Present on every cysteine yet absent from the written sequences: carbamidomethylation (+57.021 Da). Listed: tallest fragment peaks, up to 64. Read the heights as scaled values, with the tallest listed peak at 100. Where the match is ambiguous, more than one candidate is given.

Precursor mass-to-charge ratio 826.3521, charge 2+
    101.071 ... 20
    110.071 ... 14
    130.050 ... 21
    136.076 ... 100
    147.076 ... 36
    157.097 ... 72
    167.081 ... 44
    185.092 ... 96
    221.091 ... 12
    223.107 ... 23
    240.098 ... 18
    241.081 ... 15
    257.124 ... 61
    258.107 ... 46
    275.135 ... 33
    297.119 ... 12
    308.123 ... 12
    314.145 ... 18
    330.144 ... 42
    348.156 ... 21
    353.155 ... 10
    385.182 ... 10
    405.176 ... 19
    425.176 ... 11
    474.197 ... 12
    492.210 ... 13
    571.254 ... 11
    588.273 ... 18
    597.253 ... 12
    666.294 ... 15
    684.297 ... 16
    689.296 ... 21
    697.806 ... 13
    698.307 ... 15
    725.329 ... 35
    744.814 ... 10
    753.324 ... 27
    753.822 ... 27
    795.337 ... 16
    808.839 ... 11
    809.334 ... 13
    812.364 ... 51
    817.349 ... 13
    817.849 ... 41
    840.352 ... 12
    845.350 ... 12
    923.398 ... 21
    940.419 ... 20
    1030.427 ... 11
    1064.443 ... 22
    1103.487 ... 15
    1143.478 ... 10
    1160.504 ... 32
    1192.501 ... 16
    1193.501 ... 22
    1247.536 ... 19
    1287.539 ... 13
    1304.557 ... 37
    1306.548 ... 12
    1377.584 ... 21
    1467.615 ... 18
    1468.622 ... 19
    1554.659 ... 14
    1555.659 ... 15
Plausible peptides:
* PSYGSGYQSHQGQQQ: very likely, 90%
Modified residues: none
Monoisotopic mass: 1650.7023 Da
Precursor error: -7.6 ppm
Share of listed intensity explained: 86%
Bond coverage: 13 of 14
From protein: Interleukin enhancer-binding factor 3 (ILF3, Q12906)
Residues: 743-757
Protein's organism: Homo sapiens
Fragment ions: {"y1 +Q": 147.076, "y2 +Q": 275.135, "y5 +QGQ": 588.273, "y6 +H": 725.329, "y7 +S": 812.364, "y8 +Q": 940.419, "y9 +Y": 1103.487, "y10 +G": 1160.504, "y11 +S": 1247.536, "y12 +G": 1304.557, "y13 +Y": 1467.615, "y14 +S": 1554.659, "b2 +PS": 185.092, "b3 +Y": 348.156, "b4 +G": 405.176, "b5 +S": 492.210, "b8 +GYQ": 840.352, "b10 +SH": 1064.443, "b11 +Q": 1192.501, "b13 +GQ": 1377.584, "b13^2": 689.296, "b14^2 +Q": 753.324, "y1-NH3": 130.050, "y2-H2O": 257.124, "y2-NH3": 258.107, "y3-H2O": 385.182, "y5-NH3": 571.254, "y7-NH3": 795.337, "y8-NH3": 923.398, "y10-NH3": 1143.478, "y12-NH3": 1287.539, "b2-H2O": 167.081, "b3-H2O": 330.144, "b5-H2O": 474.197, "b14-NH3^2": 744.814, "a2": 157.097, "precursor-H2O^2": 817.349, "precursor-NH3^2": 817.849, "internal YG": 221.091, "internal SYG": 308.123, "internal QGQ": 314.145, "internal QSH": 353.155, "immonium Q": 101.071, "immonium H": 110.071, "immonium Y": 136.076, "b14^2 M+1": 753.822, "b11 M+1": 1193.501, "y13 M+1": 1468.622, "y14 M+1": 1555.659}

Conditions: Origin (species): Homo sapiens. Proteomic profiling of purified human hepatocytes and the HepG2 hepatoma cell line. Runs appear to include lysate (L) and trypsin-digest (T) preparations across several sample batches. Sample conditions: method: Q Exactive, LC-MS/MS. Peptide fragmentation: HCD.